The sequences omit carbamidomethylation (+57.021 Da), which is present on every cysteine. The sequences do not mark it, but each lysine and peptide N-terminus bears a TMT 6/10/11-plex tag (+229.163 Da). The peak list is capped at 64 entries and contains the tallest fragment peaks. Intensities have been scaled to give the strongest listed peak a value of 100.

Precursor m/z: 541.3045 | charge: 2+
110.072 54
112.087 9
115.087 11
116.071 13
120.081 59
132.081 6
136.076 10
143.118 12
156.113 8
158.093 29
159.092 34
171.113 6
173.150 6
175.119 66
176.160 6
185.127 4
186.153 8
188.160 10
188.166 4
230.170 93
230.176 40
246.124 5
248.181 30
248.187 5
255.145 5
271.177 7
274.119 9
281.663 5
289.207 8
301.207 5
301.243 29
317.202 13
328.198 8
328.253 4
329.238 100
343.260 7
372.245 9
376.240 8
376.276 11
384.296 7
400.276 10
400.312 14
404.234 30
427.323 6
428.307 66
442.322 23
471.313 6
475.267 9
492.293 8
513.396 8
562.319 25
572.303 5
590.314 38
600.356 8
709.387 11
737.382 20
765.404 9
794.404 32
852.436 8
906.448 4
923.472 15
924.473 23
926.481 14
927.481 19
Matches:
#1 SSWFGLR (99%)
Modified residues: only the fixed ones
Chemical formula: C48[13C]4H77N12[15N]O12
Calculated monoisotopic mass: 1080.5919 Da
Mass error: +2.3 ppm
Backbone bonds with an ion: 6 of 6
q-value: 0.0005
Protein: Rab11 family-interacting protein 5 (RAB11FIP5, Q9BXF6)
Protein positions: 507-513
Observed mass: 1080.594 Da
Peak identities:
Imm-R-17: 112.087
Imm-F: 120.081
y1-17: 158.093
Imm-W: 159.092
y1: 175.119
cleaved tag: 230.170
y2-17: 271.177
a1: 289.207
b1: 317.202
y3-17: 328.198
a2: 376.240
b2: 404.234
y4-17: 475.267
y4: 492.293
a3: 562.319
b3-18: 572.303
b3: 590.314
a4: 709.387
b4: 737.382
y6: 765.404
b5: 794.404

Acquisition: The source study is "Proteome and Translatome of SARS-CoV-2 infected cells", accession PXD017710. The sample originates from Homo sapiens. The sample: run type: fraction series; material: cells; fraction: 8. The digestion used trypsin. Instrument used: Q Exactive HF. Fragmentation used: HCD.